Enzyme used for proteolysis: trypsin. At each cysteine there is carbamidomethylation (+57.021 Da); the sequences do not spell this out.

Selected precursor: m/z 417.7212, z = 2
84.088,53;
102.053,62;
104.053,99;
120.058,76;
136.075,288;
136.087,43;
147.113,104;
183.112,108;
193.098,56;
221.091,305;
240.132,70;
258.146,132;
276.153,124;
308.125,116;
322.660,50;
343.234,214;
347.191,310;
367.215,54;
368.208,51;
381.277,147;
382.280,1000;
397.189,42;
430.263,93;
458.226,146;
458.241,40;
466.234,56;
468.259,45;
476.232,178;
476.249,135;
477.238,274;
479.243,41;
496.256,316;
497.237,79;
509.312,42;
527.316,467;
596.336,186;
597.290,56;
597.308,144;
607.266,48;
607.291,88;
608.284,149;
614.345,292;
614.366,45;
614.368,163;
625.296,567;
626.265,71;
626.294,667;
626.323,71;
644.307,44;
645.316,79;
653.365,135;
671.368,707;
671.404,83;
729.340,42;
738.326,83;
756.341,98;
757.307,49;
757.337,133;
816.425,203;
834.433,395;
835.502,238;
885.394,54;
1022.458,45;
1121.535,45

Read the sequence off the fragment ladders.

With a charge of 2+, the precursor at m/z 417.7212 amounts to 833.428 Da as a neutral molecule.

In the y series, reading runs from the C-terminus and begins at water plus a proton (19.018):
y1 147.113: +128.095 = K
y3 343.234: +196.121 = possibly P + V
y4 430.263: +87.029 = S
y5 527.316: +97.053 = P
y6 614.345: +87.029 = S
y7 671.368: +57.023 = G
Last y ion to whole peptide (MH+): 163.07 = Y

Here is the b series, read from the N-terminus and starting from a proton (1.007):
b2 221.091: +220.084 = possibly G + Y
b3 308.125: +87.034 = S

That gives YGSPS(196.121 Da)K; these steps do not settle the rest.

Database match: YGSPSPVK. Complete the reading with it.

196.121 = PV (calculated 196.121)
Peptide mass: 833.428 Da (calculated).

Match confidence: 99%
Fragment assignments: 136.075 is imm(Y), 147.113 is y_1, 193.098 is a_2, 221.091 is b_2, 308.125 is b_3, 343.234 is y_3, 430.263 is y_4, 509.312 is y_5-H2O, 527.316 is y_5, 596.336 is y_6-H2O, 614.345 is y_6, 653.365 is y_7-H2O, 671.368 is y_7, 834.433 is p